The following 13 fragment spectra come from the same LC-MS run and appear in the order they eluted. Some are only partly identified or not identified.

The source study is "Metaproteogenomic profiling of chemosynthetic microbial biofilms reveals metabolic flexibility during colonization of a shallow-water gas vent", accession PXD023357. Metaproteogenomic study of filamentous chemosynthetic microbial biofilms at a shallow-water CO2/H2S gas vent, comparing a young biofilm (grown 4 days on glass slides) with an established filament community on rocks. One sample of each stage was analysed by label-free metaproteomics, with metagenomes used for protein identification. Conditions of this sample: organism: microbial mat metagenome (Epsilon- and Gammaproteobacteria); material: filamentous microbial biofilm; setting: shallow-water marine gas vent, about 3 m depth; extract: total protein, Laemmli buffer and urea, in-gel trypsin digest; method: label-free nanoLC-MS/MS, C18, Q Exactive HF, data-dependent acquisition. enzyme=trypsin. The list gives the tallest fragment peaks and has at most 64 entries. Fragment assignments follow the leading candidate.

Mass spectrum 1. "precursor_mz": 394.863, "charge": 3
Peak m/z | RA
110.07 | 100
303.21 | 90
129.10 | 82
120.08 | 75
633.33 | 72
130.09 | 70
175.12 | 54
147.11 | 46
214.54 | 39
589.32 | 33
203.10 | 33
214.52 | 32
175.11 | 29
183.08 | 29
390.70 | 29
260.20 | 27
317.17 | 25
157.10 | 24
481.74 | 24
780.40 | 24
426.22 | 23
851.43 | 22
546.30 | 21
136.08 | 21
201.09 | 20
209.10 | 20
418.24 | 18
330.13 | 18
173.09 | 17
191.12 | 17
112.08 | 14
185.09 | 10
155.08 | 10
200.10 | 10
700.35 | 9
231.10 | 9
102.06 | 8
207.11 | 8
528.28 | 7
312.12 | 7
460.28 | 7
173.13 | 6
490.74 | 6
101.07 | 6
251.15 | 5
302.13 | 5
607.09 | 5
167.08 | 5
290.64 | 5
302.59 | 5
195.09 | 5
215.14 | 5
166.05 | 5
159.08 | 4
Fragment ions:
ion	m/z
y_1 +R	175.12
y_2 +K	303.21
y_3 +D	418.24
y_4 +Q	546.30
y_5 +S	633.33
y_5²⁺	317.17
y_6 +F	780.40
y_6²⁺	390.70
y_7 +A	851.43
y_7²⁺	426.22
y_8²⁺ +E	490.74
b_2 +TT	203.10
y_8-H2O²⁺	481.74
b_2-H2O	185.09
a_2	175.11
internal EA-CO	173.09
internal EA-H2O	183.08
internal EA	201.09
internal TE	231.10
internal TEA	302.13
Imm-Q	101.07
Imm-E	102.06
Imm-F	120.08
Sequences that fit:
- TTEAFSQDKR (prob. 99%)
Mods: none; Observed mass: 1181.567 Da

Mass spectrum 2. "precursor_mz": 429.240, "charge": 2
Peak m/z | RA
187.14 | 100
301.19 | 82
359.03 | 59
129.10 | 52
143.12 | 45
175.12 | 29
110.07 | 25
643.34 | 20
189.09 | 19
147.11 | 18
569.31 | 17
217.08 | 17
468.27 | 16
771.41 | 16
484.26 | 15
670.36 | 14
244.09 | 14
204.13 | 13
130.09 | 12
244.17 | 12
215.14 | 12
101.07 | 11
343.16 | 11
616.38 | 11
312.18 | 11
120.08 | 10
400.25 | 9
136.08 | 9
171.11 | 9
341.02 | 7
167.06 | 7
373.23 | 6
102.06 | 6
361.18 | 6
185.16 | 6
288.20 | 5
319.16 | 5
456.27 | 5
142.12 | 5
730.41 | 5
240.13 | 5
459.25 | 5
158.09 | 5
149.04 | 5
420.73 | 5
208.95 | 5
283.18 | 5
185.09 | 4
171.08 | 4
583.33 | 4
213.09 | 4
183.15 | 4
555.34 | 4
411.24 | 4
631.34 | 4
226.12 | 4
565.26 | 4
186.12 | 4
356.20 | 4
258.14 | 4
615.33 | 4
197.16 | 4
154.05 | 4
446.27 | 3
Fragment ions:
ion	m/z
y_1 +K	147.11
y_2 +G	204.13
y_3 +P	301.19
y_4 +V	400.25
y_6 +NE	643.34
b_2 +TI	215.14
y_1-H2O	129.10
y_1-NH3	130.09
y_2-H2O	186.12
y_3-H2O	283.18
a_2	187.14
p-NH3²⁺	420.73
internal NEV	343.16
Imm-E	102.06
Sequences that fit:
- TINEVPGK (prob. 50%)
- TLNEVPGK (prob. 50%)
The I/L forms fit the peaks equally well.
Observed mass: 856.465 Da

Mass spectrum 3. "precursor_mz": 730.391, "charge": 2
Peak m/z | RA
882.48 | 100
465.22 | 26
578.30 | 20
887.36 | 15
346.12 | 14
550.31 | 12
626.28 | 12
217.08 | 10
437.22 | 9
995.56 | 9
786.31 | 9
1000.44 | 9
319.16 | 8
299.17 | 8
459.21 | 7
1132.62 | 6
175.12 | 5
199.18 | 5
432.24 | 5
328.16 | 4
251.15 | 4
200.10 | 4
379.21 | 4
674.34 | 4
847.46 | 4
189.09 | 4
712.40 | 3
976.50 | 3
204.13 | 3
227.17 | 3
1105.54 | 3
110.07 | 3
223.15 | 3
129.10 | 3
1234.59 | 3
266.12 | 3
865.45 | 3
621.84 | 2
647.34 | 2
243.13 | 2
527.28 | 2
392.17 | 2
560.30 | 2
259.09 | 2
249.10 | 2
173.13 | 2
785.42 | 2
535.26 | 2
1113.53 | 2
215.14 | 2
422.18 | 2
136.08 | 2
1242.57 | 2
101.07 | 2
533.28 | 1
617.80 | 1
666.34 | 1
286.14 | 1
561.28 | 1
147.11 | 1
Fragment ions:
ion	m/z
y_1 +R	175.12
y_8	785.42
y_9 +P	882.48
y_10 +I	995.56
y_11 +H	1132.62
b_2 +AQ	200.10
b_3 +Q	328.16
b_4 +H	465.22
b_5 +I	578.30
y_9-NH3	865.45
y_12-H2O²⁺	621.84
b_5-NH3	561.28
a_4	437.22
a_5	550.31
internal HI-CO	223.15
internal HI	251.15
internal QH	266.12
internal QHI	379.21
Imm-Q	101.07
Imm-H	110.07
Sequences that fit:
- AQQHIPGGVNSPVR (prob. 90%)
Mods: none; Observed mass: 1458.767 Da
Further peaks fit a co-eluting peptide: SEELLTC(+57.02)PHC(+57.02)GR [z=2] - b_2 217.08, b_3 346.12, y_3 392.17, b_4 459.21, y_5 626.28, y_6 786.31, y_7 887.36, y_8 1000.44, y_9 1113.53, y_10 1242.57

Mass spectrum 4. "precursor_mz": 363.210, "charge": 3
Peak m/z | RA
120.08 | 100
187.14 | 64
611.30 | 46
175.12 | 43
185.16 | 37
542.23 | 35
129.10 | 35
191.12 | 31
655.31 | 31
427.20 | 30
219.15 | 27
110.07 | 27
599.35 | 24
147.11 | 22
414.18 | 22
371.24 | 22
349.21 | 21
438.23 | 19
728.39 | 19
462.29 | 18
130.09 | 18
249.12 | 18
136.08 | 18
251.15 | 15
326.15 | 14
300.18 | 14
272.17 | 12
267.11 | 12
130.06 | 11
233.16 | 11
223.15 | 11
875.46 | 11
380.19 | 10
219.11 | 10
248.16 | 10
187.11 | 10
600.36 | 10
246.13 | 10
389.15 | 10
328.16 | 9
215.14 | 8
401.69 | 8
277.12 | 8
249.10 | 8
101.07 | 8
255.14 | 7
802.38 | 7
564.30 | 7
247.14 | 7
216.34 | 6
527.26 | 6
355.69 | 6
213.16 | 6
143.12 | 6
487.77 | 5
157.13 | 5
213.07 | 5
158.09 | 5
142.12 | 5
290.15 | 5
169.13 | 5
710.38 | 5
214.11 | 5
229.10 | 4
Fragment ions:
ion	m/z
y_1 +K	147.11
y_2 +T	248.16
y_3 +T	349.21
y_4 +L	462.29
y_5 +H	599.35
y_5²⁺	300.18
y_6 +E	728.39
y_7 +F	875.46
y_7²⁺	438.23
y_8²⁺ +V	487.77
b_2 +IV	213.16
y_1-H2O	129.10
y_1-NH3	130.09
y_6-H2O	710.38
y_6-H2O²⁺	355.69
a_2	185.16
internal EHL	380.19
internal FEH	414.18
internal FEHL	527.26
Imm-H	110.07
Imm-F	120.08
Sequences that fit:
- IVFEHLTTK (prob. 99%)
Mods: none; Observed mass: 1086.608 Da

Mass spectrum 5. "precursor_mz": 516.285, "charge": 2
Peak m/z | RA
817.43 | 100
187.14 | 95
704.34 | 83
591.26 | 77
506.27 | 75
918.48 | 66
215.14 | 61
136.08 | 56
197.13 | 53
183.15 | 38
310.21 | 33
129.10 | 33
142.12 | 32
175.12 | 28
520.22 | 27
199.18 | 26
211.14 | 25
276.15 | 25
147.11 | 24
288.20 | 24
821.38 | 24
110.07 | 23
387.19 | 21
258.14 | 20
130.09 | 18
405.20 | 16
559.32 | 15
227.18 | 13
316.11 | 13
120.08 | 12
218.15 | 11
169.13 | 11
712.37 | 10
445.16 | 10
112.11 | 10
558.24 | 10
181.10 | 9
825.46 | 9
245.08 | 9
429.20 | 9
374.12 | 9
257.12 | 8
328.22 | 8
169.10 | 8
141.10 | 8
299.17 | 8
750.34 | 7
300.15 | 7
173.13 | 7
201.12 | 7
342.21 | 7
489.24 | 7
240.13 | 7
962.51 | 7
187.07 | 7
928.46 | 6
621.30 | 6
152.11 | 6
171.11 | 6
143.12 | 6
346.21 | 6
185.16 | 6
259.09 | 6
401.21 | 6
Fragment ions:
ion	m/z
y_1 +K	147.11
y_2 +E	276.15
y_3 +E	405.20
y_4 +D	520.22
y_5 +A	591.26
y_6 +L	704.34
y_7 +L	817.43
y_8 +T	918.48
b_2 +IT	215.14
b_3 +L	328.22
y_1-H2O	129.10
y_1-NH3	130.09
y_2-H2O	258.14
y_3-H2O	387.19
b_2-H2O	197.13
b_3-H2O	310.21
a_2	187.14
internal AD	187.07
internal LL-CO	199.18
internal LL	227.18
internal DE	245.08
internal EE	259.09
internal LAD	300.15
internal ADE	316.11
internal DEE	374.12
internal LADE	429.20
internal ADEE	445.16
Sequences that fit:
- ITLLADEEK (prob. 99%)
Mods: none; Observed mass: 1030.555 Da

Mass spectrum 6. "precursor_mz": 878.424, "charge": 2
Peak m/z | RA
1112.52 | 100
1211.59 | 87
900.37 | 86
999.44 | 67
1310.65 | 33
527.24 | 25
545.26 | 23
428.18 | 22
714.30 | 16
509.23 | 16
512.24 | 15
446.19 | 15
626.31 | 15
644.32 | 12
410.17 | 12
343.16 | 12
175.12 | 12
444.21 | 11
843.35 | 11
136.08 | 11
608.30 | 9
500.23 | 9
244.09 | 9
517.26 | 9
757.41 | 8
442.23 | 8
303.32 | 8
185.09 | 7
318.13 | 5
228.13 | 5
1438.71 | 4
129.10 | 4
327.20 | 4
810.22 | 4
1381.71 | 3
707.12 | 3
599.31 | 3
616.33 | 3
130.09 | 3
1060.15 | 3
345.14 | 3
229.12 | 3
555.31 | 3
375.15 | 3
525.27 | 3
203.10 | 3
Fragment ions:
ion	m/z
y_1 +R	175.12
y_4 +SYS	512.24
y_6 +SD	714.30
y_7 +E	843.35
y_8 +G	900.37
y_9 +V	999.44
y_10 +I	1112.52
y_11 +V	1211.59
y_12 +V	1310.65
y_14 +GA	1438.71
b_2 +TT	203.10
b_3 +D	318.13
b_4 +G	375.15
b_5 +A	446.19
b_6 +V	545.26
b_7 +V	644.32
b_8 +I	757.41
b_2-H2O	185.09
b_5-H2O	428.18
b_6-H2O	527.24
b_7-H2O	626.31
a_6	517.26
a_7	616.33
internal GAV	228.13
internal DGA	244.09
internal GAVV	327.20
internal DGAV	343.16
internal TDGA	345.14
Imm-Y	136.08
Sequences that fit:
- TTDGAVVIVGESDSYSR (prob. 99%)
Mods: none; Observed mass: 1754.833 Da

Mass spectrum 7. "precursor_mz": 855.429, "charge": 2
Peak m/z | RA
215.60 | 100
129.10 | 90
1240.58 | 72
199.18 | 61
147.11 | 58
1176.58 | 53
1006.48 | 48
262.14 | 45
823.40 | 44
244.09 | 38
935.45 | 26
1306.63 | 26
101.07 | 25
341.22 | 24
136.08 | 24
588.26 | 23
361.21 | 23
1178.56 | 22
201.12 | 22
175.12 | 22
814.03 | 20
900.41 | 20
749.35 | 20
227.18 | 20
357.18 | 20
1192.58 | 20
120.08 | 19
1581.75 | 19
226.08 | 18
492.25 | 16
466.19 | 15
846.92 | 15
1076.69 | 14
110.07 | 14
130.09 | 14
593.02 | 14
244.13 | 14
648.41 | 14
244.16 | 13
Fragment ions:
ion	m/z
y_1 +K	147.11
y_2 +D	262.14
y_3 +V	361.21
y_4 +M	492.25
y_6 +QE	749.35
y_8 +SV	935.45
y_9 +A	1006.48
y_11 +SV	1192.58
y_12 +N	1306.63
y_14 +FQ	1581.75
y_1-H2O	129.10
y_1-NH3	130.09
y_2-H2O	244.13
internal VQE	357.18
Imm-Q	101.07
Imm-F	120.08
Sequences that fit:
- KFQNSVASVQEMVDK (prob. 99%)
Mods: none; Observed mass: 1708.843 Da
Further peaks fit a co-eluting peptide: IINEPTAASLAYGM(+15.99)DK [z=2] - b_2 227.18, b_3 341.22, y_4 466.19, y_8 900.41, y_12 1240.58

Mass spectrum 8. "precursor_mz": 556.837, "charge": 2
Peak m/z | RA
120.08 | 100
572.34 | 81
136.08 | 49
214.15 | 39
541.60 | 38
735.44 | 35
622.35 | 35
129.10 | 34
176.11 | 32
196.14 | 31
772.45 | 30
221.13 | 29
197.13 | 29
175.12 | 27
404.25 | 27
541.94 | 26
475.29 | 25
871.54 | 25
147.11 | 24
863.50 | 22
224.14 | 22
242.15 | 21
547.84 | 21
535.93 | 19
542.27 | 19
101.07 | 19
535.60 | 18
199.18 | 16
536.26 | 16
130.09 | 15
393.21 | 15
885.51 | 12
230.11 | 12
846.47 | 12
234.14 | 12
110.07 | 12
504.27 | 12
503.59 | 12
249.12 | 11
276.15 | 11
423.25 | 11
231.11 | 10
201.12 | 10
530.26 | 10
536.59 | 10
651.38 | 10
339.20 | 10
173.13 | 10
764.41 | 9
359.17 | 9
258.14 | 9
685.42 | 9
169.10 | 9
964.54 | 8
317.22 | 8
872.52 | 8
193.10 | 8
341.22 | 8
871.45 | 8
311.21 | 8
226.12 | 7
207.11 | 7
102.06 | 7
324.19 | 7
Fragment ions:
ion	m/z
y_1 +K	147.11
y_2 +S	234.14
y_4 +GL	404.25
y_5 +A	475.29
y_6 +P	572.34
y_7 +L	685.42
y_8 +S	772.45
b_2 +QL	242.15
b_3 +V	341.22
y_1-H2O	129.10
y_1-NH3	130.09
b_2-H2O	224.14
b_3-NH3	324.19
a_1	101.07
a_2	214.15
p-H2O²⁺	547.84
internal PAG	226.12
internal GLS	258.14
internal LPAG	339.20
Sequences that fit:
- QLVSLPAGLSK (prob. 99%)
Mods: none; Observed mass: 1111.659 Da

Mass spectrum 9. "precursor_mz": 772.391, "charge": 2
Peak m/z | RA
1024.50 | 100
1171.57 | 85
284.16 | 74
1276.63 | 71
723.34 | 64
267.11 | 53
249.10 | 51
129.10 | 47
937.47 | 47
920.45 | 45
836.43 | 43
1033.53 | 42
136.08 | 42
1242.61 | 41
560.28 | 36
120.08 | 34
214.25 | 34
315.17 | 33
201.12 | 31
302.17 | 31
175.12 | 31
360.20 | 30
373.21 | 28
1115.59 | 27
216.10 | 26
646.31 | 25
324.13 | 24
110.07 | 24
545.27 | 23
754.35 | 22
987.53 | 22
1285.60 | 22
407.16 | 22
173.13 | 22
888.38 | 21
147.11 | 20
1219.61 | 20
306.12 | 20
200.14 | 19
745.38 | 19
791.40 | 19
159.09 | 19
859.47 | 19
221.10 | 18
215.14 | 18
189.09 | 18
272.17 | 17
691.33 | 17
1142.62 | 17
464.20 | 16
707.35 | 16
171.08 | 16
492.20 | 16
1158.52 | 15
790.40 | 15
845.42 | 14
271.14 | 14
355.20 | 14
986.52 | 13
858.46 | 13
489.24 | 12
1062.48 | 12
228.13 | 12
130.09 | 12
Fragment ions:
ion	m/z
y_1 +R	175.12
y_3 +GQ	360.20
y_4 +E	489.24
y_5 +A	560.28
y_6 +Y	723.34
y_7 +L	836.43
y_8 +T	937.47
y_9 +S	1024.50
y_10 +F	1171.57
y_11 +A	1242.61
b_2 +ST	189.09
b_3 +L	302.17
b_4 +A	373.21
y_8-NH3	920.45
b_2-H2O	171.08
b_3-H2O	284.16
b_4-H2O	355.20
internal TL	215.14
Imm-F	120.08
Imm-Y	136.08
Sequences that fit:
- STLAFSTLYAEGQR (prob. 99%)
Mods: none; Observed mass: 1542.767 Da

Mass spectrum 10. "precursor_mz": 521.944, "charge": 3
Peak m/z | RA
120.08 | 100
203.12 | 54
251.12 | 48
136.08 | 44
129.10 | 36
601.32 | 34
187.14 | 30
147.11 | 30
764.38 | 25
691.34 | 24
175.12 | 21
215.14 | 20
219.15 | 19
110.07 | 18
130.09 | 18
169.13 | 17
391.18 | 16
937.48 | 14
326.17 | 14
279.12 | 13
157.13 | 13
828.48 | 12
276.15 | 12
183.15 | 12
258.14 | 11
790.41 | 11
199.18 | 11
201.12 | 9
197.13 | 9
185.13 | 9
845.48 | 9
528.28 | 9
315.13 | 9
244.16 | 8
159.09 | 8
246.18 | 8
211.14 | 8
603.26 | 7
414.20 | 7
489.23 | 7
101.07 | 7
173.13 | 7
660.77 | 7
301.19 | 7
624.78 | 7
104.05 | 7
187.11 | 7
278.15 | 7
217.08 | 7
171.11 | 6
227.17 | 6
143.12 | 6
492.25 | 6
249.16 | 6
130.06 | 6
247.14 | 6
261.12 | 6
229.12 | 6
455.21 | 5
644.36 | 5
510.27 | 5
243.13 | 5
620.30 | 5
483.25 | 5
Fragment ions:
ion	m/z
y_1 +K	147.11
y_2 +M	278.15
y_4 +DV	492.25
y_5 +Q	620.30
y_6 +A	691.34
y_7 +V	790.41
y_8 +F	937.48
b_2 +LA	185.13
b_6	528.28
y_1-H2O	129.10
y_1-NH3	130.09
y_2-NH3	261.12
b_6-H2O	510.27
a_2	157.13
internal AQD	315.13
internal VAQD	414.20
Imm-Q	101.07
Imm-M	104.05
Imm-F	120.08
Sequences that fit:
- LAGTNAVFVAQDVMK (prob. 99%)
Mods: none; Observed mass: 1562.810 Da

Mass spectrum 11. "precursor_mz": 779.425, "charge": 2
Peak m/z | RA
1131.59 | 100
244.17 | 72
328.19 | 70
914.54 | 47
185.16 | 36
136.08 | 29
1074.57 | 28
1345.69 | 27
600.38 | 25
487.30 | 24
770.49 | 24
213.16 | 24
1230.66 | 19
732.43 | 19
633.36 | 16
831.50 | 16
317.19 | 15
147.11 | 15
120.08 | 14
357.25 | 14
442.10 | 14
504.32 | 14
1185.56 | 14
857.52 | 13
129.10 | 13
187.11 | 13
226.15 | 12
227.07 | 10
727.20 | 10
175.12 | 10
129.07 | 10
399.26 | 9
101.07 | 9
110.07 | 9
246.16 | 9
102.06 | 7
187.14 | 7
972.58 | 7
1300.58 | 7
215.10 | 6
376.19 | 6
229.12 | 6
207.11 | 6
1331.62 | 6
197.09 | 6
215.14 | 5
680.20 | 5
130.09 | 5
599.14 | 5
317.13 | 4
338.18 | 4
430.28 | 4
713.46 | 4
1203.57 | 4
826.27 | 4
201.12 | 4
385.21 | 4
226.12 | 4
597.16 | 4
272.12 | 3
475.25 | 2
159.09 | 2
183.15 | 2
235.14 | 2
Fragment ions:
ion	m/z
y_1 +R	175.12
y_2 +A	246.16
y_3 +A	317.19
y_4 +L	430.28
y_5 +G	487.30
y_6 +L	600.38
y_7 +I	713.46
y_8 +G	770.49
y_9 +S	857.52
y_10 +G	914.54
y_11 +C(+57.02)	1074.57
y_12 +G	1131.59
y_13 +V	1230.66
y_14 +D	1345.69
b_2 +VL	213.16
b_3 +D	328.19
a_2	185.16
internal DV-CO	187.11
internal LD-CO	201.12
internal DV	215.10
internal LD	229.12
internal DVG	272.12
internal VGC(+57.02)	317.13
internal LDVG	385.21
Sequences that fit:
- VLDVGC(+57.02)GSGILGLAAR (prob. 99%)
Mods: carbamidomethylation on C6; Observed mass: 1556.835 Da

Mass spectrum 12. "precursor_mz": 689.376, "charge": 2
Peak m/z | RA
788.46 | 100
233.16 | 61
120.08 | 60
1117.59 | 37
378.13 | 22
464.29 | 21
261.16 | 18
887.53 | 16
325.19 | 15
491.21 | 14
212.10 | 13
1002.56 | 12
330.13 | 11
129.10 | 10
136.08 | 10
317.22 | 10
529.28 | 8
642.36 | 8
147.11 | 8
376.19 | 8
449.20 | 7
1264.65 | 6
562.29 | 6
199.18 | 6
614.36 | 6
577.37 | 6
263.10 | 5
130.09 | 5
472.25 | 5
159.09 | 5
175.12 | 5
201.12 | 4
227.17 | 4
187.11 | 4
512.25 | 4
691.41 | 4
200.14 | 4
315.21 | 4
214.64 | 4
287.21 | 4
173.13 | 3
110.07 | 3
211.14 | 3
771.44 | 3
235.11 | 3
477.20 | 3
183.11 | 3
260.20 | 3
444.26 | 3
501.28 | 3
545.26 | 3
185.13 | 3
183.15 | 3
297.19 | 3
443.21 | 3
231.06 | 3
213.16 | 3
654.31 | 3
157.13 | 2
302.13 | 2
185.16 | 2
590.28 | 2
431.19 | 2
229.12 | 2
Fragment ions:
ion	m/z
y_1 +K	147.11
y_2 +I	260.20
y_3 +G	317.22
y_4 +F	464.29
y_5 +I	577.37
y_6 +N	691.41
y_7 +P	788.46
y_8 +V	887.53
y_9 +D	1002.56
y_10 +D	1117.59
y_11 +F	1264.65
b_2 +LF	261.16
b_3 +D	376.19
b_4 +D	491.21
b_5 +V	590.28
y_1-H2O	129.10
y_1-NH3	130.09
y_7-NH3	771.44
a_2	233.16
a_5	562.29
internal PN	212.10
internal DD	231.06
internal FD-CO	235.11
internal FD	263.10
internal PNI	325.19
internal DDV	330.13
internal FDD	378.13
internal PNIF	472.25
internal FDDV	477.20
internal PNIFG	529.28
internal PNIFGI	642.36
Imm-F	120.08
Sequences that fit:
- LFDDVPNIFGIK (prob. 99%)
Mods: none; Observed mass: 1376.737 Da

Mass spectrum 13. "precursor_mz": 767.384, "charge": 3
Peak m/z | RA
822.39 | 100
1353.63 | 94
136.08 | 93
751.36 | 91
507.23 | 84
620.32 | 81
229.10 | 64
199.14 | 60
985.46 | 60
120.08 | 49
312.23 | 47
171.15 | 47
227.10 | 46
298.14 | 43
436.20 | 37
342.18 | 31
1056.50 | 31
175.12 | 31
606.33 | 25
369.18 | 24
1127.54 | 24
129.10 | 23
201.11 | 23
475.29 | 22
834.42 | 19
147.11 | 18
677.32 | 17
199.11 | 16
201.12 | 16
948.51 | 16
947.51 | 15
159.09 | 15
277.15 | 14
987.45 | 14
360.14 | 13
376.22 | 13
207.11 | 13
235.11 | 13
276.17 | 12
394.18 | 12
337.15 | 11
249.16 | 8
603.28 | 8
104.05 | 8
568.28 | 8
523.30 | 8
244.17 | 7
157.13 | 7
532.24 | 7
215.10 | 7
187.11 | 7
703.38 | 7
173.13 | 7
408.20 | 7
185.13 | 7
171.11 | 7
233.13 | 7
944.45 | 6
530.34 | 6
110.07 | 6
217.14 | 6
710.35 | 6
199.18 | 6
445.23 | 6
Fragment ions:
ion	m/z
y_1 +R	175.12
y_2 +T	276.17
y_3 +C(+57.02)	436.20
y_4 +A	507.23
y_5 +L	620.32
y_6 +M	751.36
y_7 +A	822.39
y_8 +Y	985.46
y_9 +A	1056.50
y_10 +A	1127.54
y_12 +PE	1353.63
y_12²⁺	677.32
b_2 +VV	199.14
b_3 +L	312.23
b_4 +Y	475.29
b_5 +M	606.33
b_6 +P	703.38
b_7 +M	834.42
b_8 +I	947.51
a_2	171.15
internal LA-CO	157.13
internal LA	185.13
internal PE-CO	199.11
internal MP-CO	201.11
internal AY-CO	207.11
internal PE	227.10
internal MP	229.10
internal AY	235.11
internal LY-CO	249.16
internal LY	277.15
internal PEA	298.14
internal PMI	342.18
internal MPM	360.14
internal PEAA	369.18
internal VLY	376.22
internal LYM	408.20
internal PEAAY	532.24
internal PMIPE	568.28
internal PEAAYA	603.28
Imm-M	104.05
Imm-Y	136.08
b_8 M+1	948.51
Sequences that fit:
- VVLYMPMIPEAAYAMLAC(+57.02)TR (prob. 99%)
Mods: carbamidomethylation on C18; Observed mass: 2299.130 Da